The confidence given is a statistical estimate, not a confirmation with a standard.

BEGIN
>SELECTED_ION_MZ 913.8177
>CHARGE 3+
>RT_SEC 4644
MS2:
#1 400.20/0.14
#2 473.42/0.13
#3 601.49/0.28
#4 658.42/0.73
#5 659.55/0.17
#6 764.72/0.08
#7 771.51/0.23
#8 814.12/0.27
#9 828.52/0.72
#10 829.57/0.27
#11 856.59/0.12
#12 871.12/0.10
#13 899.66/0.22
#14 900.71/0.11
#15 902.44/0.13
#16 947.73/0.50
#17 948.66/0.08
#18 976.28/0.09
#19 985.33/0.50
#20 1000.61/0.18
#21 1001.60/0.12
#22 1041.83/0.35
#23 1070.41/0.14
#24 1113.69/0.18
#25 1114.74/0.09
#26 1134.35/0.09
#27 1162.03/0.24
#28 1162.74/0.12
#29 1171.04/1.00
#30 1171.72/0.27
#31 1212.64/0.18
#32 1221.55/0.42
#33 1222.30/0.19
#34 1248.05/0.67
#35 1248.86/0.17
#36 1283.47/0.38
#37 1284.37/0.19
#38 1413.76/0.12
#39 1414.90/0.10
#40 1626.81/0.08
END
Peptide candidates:
1. ANITPDMIDESLLGGVLTAGLGQNIAR: high, 99%
Modified residues: none
Elemental formula: C117H199N33O40S
Calculated mass: 2738.4273 Da
Mass error: +1.5 ppm
Matched intensity: 84%
Protein: Acetyl-CoA acetyltransferase (thlA, Q18AR0)
Residues: 41-67
Protein's organism: Clostridioides difficile
Neutral mass: 2738.431 Da
Matched peaks:
y4: 473.42
y5: 601.49
y6: 658.42
y7: 771.51
y8: 828.52
y9: 899.66
y10: 1000.61
y11: 1113.69
y23^2+: 1171.04
y24^2+: 1221.55
b4: 400.20
b8: 856.59
b13: 1413.76
b15^2+: 764.72
b16: 1626.81
b16^2+: 814.12
b20^2+: 985.33
b21^2+: 1041.83
b22^2+: 1070.41
b23^2+: 1134.35
b25^2+: 1248.05
b26^2+: 1283.47
b19-18^2+: 947.73
b20-18^2+: 976.28
y6 isotope: 659.55
y8 isotope: 829.57
y9 isotope: 900.71
y10 isotope: 1001.60
y11 isotope: 1114.74
b13 isotope: 1414.90

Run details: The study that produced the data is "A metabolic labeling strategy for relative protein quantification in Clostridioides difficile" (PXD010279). The sample was sourced from Clostridioides difficile 630. The study establishes 15N metabolic labeling for relative protein quantification in Clostridioides difficile 630Δerm. Cytosolic proteomes of cells grown in complex medium (BHI) and two minimal media (CDMM, CDCM), harvested in late exponential and early stationary phase in biological triplicates, were spiked with a 15N-labelled heavy standard and compared with label-free quantification (NSAF, LFQ). Conditions of this sample: strain: 630Δerm; material: cells; extract: cytosolic protein fraction; medium: brain heart infusion (BHI) complex medium; time: late exponential phase; internal standard: 15N-labelled cells grown on 15N-CDCM. Proteins were subjected to digestion with trypsin. Mass spectrometer: LTQ Orbitrap Velos. Fragmentation method: CID. Expect fragment mass errors of up to 0.5 m/z.